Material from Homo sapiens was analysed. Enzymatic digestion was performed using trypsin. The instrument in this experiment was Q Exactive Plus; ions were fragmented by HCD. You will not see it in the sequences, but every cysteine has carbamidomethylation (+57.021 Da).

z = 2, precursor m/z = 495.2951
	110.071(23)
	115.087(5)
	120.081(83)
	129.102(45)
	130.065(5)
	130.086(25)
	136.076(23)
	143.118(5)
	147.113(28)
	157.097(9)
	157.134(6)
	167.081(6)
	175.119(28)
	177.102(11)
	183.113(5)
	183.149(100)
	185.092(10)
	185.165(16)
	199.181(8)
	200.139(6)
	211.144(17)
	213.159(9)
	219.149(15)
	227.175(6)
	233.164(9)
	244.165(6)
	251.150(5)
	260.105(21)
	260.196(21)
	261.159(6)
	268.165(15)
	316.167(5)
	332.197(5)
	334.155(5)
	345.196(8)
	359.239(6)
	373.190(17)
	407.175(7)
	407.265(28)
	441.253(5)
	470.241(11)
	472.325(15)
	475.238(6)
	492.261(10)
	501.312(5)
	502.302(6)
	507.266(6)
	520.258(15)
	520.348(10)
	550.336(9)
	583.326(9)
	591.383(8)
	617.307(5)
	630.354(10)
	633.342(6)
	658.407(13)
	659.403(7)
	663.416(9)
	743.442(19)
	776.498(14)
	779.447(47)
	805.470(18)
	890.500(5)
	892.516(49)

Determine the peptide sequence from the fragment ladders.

Precursor m/z 495.2951 at 2+ works out to 988.576 Da neutral mass.

Starting from water plus a proton (19.018), the y series reads from the C-terminus:
y1 147.113: +128.095 = K
y2 260.196: +113.083 = L/I
y3 407.265: +147.069 = F
y4 520.348: +113.083 = L/I
y5 591.383: +71.035 = A
y7 779.447: +188.064 = tentatively G + M, or S + T, order unknown
From the last y ion to the intact peptide (MH+): 210.14 = tentatively L/I + P, order unknown

Take a proton (1.007) as the start and read the b series from the N-terminus:
b2 211.144: +210.137 = tentatively L/I + P, order unknown
b3 268.165: +57.021 = G
b5 470.241: +202.076 = tentatively A + M, or D + S, or T + T, order unknown
b6 583.326: +113.085 = L/I
The whole peptide (MH+ - H2O) lies 388.25 above the last b ion, matching an open gap

Given the precursor mass, the b ion at 268.165 and the y ion at 591.383 break bonds that are 131.04 apart: M

Result: [210.137]GMALFLK, incomplete where a mass is shown. Leu and Ile weigh the same, so both are written L.

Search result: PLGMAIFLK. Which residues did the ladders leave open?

PL accounts for the 210.137 gap (calc. 210.137).
The whole peptide comes to 988.578 Da, against 988.576 measured.

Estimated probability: 99%
Ion assignments:
120.08: immonium F
129.10: y1-H2O
130.09: y1-NH3
147.11: y1
183.15: a2
211.14: b2
233.16: int(IF-CO)
260.11: int(GMA)
260.20: y2
261.16: int(IF)
268.17: b3
316.17: int(MAI)
332.20: int(AIF)
373.19: int(LGMA)
407.27: y3
470.24: b5
520.35: y4
583.33: b6
591.38: y5
779.45: y7